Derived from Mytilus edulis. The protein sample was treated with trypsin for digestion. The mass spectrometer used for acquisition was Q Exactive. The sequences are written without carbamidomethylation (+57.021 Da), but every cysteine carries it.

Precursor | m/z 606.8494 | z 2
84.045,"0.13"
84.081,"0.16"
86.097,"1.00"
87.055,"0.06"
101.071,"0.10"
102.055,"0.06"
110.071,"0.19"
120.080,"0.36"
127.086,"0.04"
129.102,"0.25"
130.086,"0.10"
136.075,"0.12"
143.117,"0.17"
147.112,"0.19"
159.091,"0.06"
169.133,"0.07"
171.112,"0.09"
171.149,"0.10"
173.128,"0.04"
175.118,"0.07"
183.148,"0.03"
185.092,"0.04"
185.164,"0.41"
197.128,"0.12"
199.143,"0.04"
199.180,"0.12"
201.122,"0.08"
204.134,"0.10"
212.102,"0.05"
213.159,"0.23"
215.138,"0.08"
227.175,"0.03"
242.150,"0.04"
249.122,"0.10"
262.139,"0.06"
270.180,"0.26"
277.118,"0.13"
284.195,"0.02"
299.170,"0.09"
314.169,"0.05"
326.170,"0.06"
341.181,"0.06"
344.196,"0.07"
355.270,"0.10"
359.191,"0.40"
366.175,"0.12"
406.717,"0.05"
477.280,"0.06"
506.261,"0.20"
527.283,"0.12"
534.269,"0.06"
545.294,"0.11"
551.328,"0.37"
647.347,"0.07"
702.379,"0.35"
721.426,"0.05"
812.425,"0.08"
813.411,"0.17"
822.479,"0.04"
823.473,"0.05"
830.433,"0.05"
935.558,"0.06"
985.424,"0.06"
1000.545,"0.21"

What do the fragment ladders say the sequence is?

A neutral mass of 1211.684 Da follows from the precursor at m/z 606.8494 with charge 2+.

y ladder (C-terminus first), start = water + proton (19.018):
y1 147.112: +128.094 = K
y2 262.139: +115.027 = D
y3 359.191: +97.052 = P
y4 506.261: +147.070 = F
y6 702.379: +196.118 = a gap consistent with P + V
y7 830.433: +128.054 = Q
y9 1000.545: +170.112 = a gap consistent with A + V, or G + L/I
The last y ion falls 212.15 short of MH+, which corresponds to a gap consistent with L/I + V

Reading the b ions from the N-terminus, with a proton (1.007) as the start:
b2 213.159: +212.152 = a gap consistent with L/I + V
b3 270.180: +57.021 = G

b 270.180 plus y 830.433 differs from the neutral mass plus two protons by 113.09 = L/I

The steps fix <gap 212.152>GLQ<gap 196.118>FPDK, where a mass stands for residues that they leave open. Each L may be isoleucine.

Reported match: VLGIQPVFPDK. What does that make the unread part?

VL accounts for the 212.152 gap (calc. 212.152).
PV accounts for the 196.118 gap (calc. 196.121).
The peptide's calculated mass is 1211.691 Da.

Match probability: 90%
Ion assignments:
84.045  Q-NH3 immonium
84.081  K-NH3 immonium
86.097  L/I immonium
101.071  Q immonium
120.080  F immonium
129.102  y1-H2O
130.086  y1-NH3
143.117  internal LG-CO
147.112  y1
169.133  internal PV-CO
171.112  internal LG
185.164  a2
197.128  internal PV
213.159  b2
242.150  internal IQ
262.139  y2
270.180  b3
284.195  internal LGI
299.170  internal GIQ
341.181  y3-H2O
344.196  internal PVF
359.191  y3
406.717  y7-H2O++
506.261  y4
702.379  y6
812.425  y7-H2O
813.411  y7-NH3
830.433  y7
1000.545  y9